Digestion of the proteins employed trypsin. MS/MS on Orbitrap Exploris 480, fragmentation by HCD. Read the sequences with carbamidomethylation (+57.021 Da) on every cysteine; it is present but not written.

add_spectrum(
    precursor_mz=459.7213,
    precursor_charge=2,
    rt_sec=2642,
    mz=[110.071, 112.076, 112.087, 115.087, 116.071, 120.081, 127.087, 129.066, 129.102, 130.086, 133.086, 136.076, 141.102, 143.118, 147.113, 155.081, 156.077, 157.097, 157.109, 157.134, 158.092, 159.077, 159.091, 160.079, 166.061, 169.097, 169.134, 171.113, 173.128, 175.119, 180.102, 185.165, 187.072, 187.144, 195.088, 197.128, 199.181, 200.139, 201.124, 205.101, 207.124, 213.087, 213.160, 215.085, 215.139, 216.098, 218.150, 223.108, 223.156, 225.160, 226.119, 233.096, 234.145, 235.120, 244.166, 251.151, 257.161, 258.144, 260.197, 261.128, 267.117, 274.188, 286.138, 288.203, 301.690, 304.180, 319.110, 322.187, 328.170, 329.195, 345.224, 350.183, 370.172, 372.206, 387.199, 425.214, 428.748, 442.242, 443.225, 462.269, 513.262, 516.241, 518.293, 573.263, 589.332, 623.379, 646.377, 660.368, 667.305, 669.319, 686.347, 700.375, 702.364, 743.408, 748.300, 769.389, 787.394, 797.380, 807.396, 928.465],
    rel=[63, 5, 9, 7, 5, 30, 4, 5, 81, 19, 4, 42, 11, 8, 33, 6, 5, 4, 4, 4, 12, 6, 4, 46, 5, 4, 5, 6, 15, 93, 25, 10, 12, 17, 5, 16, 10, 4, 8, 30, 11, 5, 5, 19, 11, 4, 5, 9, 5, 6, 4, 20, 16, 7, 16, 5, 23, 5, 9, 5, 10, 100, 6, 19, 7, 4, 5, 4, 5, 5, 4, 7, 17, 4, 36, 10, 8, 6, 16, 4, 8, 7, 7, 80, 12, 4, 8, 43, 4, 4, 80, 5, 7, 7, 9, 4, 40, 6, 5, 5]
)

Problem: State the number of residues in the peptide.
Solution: Residues: 8.

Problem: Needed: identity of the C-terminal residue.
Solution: Arginine (R).

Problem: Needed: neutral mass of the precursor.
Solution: The expression (m/z − 1.00728) × 2 evaluates to 917.428 Da.

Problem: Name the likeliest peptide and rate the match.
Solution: MTLGEPDR 99%

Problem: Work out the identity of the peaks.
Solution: 175.119 -> y(1), 686.347 -> y(6), 573.263 -> y(5), 787.394 -> y(7), 387.199 -> y(3), 205.101 -> a(2), 233.096 -> b(2), 215.085 -> b(2)-H2O, 370.172 -> y(3)-NH3, 158.092 -> y(1)-NH3, 112.087 -> imm R-NH3, 516.241 -> y(4), 328.170 -> b(3)-H2O, 669.319 -> y(6)-NH3, 769.389 -> y(7)-H2O, 157.109 -> y(1)-H2O

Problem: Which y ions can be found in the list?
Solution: y1, y3, y4, y5, y6 and y7.